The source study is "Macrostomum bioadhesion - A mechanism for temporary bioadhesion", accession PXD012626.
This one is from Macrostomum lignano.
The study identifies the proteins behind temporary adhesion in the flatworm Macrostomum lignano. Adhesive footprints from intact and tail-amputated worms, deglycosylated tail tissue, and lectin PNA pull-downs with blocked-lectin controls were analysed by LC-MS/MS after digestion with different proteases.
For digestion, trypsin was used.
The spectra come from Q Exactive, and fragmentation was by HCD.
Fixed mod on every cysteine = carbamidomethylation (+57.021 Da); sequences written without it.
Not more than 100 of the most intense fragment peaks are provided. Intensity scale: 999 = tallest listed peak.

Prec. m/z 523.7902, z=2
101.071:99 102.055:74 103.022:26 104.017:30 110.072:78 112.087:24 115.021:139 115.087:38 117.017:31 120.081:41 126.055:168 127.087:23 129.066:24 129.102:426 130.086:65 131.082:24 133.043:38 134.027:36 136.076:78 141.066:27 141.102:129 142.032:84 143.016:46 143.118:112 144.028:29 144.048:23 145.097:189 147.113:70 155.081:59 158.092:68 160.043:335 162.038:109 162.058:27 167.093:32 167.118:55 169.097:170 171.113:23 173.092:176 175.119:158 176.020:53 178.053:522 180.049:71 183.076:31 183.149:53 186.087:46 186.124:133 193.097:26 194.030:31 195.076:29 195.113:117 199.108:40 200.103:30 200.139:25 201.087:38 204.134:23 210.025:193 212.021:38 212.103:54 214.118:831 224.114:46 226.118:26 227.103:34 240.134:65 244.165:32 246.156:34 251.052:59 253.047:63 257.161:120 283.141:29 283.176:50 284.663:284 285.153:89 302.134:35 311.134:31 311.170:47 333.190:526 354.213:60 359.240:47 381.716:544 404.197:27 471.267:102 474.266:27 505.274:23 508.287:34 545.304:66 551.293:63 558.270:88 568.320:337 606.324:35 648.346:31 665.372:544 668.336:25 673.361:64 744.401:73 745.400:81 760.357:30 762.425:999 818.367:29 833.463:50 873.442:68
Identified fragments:
101.071: immonium Q
112.087: immonium R-NH3
141.102: int(AP-CO)
143.118: int(VA-CO)
158.092: y1-NH3
167.118: int(PP-CO)
169.097: int(AP)
171.113: int(VA)
175.119: y1
186.124: a3
195.113: int(PP)
200.103: int(QA)
214.118: b3
226.118: int(PQ)
246.156: y2
257.161: a4
284.663: y5++
285.153: b4
333.190: y6++
381.716: y7++
471.267: y4
551.293: y5-NH3
568.320: y5
648.346: y6-NH3
665.372: y6
673.361: b8
745.400: y7-NH3
762.425: y7
833.463: y8
Sequence: GGVAPPPPQAR, probability 99%
Formula: C46H75N15O13
Monoisotopic mass: 1045.5669 Da
Error: -1.0 ppm
Explained intensity: 54%
Backbone bonds with an ion: 8 of 10
Measured neutral mass: 1045.566 Da
Order not shown by the fragments: G1-V3